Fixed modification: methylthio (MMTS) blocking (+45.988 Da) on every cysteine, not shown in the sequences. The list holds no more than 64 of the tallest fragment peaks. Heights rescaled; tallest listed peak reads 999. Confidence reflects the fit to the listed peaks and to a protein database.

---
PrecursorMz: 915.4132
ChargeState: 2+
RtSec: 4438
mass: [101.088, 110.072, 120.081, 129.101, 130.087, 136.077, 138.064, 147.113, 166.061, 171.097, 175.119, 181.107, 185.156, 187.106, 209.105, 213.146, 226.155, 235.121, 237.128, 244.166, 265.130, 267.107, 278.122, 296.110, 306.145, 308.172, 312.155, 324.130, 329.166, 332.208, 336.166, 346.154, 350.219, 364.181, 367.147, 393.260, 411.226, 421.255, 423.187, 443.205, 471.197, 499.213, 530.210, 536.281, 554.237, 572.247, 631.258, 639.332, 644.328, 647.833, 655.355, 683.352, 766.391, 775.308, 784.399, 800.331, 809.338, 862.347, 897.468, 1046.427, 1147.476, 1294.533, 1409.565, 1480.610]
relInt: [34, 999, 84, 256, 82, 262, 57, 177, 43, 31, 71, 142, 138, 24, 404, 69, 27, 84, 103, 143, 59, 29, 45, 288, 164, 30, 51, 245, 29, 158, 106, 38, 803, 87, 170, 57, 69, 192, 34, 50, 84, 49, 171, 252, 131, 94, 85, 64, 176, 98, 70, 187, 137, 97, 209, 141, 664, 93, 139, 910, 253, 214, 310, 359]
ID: LVHADFTPSSGSTYACK (0.99)
Mods: only the fixed ones; Formula: C79H120N20O26S2; Theoretical neutral mass: 1828.8124 Da; Precursor mass error: -0.3 ppm; Matched intensity: 79%; Bond coverage: 13 of 16; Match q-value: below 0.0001; Precursor neutral mass: 1828.812 Da; Residues whose order the peaks leave open: L1-V2, P8-S9, G11-S12
Fragment annotation: 110.07 is imm H, 120.08 is imm F, 129.10 is y1-H2O+, 130.09 is y1-NH3+, 136.08 is imm Y, 147.11 is y1+, 181.11 is internal HA-CO, 209.11 is internal HA, 296.11 is y2+, 308.17 is internal VHA, 324.13 is internal HAD, 332.21 is b3-H2O+, 350.22 is b3+, 367.15 is y3+, 393.26 is a4+, 421.26 is b4+, 423.19 is internal STYA, 471.20 is internal HADF, 530.21 is y4+, 536.28 is b5+, 631.26 is y5+, 655.36 is a6+, 683.35 is b6+, 766.39 is b7-H2O+, 775.31 is y7+, 784.40 is b7+, 800.33 is y15-H2O++, 809.34 is y15++, 862.35 is y8+, 1046.43 is y10+, 1147.48 is y11+, 1294.53 is y12+, 1409.57 is y13+, 1480.61 is y14+

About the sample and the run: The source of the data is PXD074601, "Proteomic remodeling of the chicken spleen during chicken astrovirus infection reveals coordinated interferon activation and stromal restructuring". Sample species: Gallus gallus. The proteins had been digested by trypsin. Spectra from Q Exactive.